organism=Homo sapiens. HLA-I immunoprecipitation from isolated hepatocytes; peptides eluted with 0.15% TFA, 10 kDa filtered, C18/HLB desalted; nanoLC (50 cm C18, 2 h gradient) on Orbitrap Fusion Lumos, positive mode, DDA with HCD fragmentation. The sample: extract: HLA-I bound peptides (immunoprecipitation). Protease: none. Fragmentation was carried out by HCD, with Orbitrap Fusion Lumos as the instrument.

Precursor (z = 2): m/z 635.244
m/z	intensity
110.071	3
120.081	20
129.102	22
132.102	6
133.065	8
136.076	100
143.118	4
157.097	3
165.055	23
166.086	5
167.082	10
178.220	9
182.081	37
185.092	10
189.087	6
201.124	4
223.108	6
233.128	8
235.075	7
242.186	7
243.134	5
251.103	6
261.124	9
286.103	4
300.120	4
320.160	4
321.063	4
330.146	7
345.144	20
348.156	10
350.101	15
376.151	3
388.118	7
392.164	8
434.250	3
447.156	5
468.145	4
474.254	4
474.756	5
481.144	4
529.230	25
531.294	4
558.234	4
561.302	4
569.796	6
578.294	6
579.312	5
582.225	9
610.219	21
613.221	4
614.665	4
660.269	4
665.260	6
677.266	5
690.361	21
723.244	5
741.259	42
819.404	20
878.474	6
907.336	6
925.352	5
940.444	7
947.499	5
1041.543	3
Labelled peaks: {"y1": 182.081, "y2": 345.144, "y4": 529.230, "y5": 660.269, "b2": 235.075, "b3": 350.101, "b4": 447.156, "b5": 610.219, "b6": 741.259, "b8": 925.352, "b3-CH4SO": 286.103, "b6-H2O": 723.244, "b8-H2O": 907.336, "a5": 582.225, "internal PS-CO": 157.097, "internal PS-H2O": 167.082, "internal PS": 185.092, "internal SY-CO": 223.108, "internal PY-CO": 233.128, "internal SY": 251.103, "internal PY": 261.124, "internal SDP": 300.120, "internal PSY-H2O": 330.146, "internal PSY": 348.156, "internal DPY": 376.151, "internal PYM": 392.164, "immonium Y": 136.076}
Interpretation: M[Oxidation]SDPYMPSYY
Posterior probability: 0.99
Modified residues: oxidation on M1; Elemental formula: C57H76N10O19S2; Calculated mass: 1268.4730 Da; Bonds covered: 7 of 9; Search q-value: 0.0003; Protein match: YTH domain-containing family protein 3 (YTHDF3, Q7Z739); Position in protein: 52-61; Species: Homo sapiens; Neutral mass: 1268.473 Da; Order not fixed by the main ion series: M1-S2, P7-S8